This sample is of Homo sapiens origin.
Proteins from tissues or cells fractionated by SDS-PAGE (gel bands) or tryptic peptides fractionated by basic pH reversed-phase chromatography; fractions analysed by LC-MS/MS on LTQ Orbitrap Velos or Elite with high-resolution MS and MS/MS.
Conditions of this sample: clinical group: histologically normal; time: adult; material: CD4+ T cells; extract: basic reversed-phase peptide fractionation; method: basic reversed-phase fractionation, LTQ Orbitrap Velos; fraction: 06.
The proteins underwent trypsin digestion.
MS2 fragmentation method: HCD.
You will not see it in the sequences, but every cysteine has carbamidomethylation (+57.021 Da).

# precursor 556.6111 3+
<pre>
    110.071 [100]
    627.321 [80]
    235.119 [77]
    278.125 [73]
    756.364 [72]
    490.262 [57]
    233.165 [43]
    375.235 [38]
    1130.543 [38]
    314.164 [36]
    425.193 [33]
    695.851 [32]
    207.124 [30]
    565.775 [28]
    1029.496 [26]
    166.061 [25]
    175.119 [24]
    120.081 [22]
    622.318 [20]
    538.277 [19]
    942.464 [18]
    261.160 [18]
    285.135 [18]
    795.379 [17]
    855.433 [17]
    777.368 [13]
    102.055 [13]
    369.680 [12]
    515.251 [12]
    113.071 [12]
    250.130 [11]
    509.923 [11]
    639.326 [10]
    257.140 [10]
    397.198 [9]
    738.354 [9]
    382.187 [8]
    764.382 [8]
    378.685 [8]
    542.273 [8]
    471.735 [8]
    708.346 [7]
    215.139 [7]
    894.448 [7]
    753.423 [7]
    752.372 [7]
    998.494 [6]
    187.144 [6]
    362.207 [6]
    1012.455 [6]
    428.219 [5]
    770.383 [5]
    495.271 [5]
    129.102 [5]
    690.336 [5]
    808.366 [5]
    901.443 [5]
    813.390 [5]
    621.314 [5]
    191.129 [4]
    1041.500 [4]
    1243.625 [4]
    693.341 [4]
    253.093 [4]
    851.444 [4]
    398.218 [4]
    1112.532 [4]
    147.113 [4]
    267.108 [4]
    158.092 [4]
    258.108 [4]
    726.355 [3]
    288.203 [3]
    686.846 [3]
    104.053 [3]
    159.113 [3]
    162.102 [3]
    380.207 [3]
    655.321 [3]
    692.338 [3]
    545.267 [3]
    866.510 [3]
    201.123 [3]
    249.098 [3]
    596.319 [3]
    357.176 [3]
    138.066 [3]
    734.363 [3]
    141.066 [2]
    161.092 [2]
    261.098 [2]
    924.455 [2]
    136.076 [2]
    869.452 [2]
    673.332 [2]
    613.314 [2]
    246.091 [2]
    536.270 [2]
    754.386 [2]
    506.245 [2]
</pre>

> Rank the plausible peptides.
[Carbamyl]-PHFITSSVEHDSIR
Match probability: 99%

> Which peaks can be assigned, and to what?
E immonium at 102.055, H immonium at 110.071, a1 at 113.071, F immonium at 120.081, b1 at 141.066, y1-NH3 at 158.092, y1 at 175.119, int(IT-CO) at 187.144, int(SI) at 201.123, int(IT) at 215.139, int(FI-CO) at 233.165, int(EH-H2O) at 249.098, a2 at 250.130, int(HD) at 253.093, int(HF-CO) at 257.140, int(FI) at 261.160, int(EH) at 267.108, b2 at 278.125, int(HF) at 285.135, y2 at 288.203, y5++ at 314.164, int(FIT) at 362.207, y6-H2O++ at 369.680, y3 at 375.235, y6++ at 378.685, a3 at 397.198, int(HFI) at 398.218, b3 at 425.193, y7++ at 428.219, y8++ at 471.735, y4 at 490.262, y9-H2O++ at 506.245, y13+++ at 509.923, y9++ at 515.251, b4 at 538.277, y10++ at 565.775, y11-H2O++ at 613.314, b5-H2O at 621.314, y11++ at 622.318, y5 at 627.321, b5 at 639.326, y12-H2O++ at 686.846, y12++ at 695.851, b6-H2O at 708.346, b6 at 726.355, y6-H2O at 738.354, y6 at 756.364, y13++ at 764.382, b7-H2O at 795.379, b7 at 813.390, y7 at 855.433, b8-H2O at 894.448, y8-H2O at 924.455, y8 at 942.464, y9 at 1029.496, b9 at 1041.500, y10-H2O at 1112.532, y10 at 1130.543, y11 at 1243.625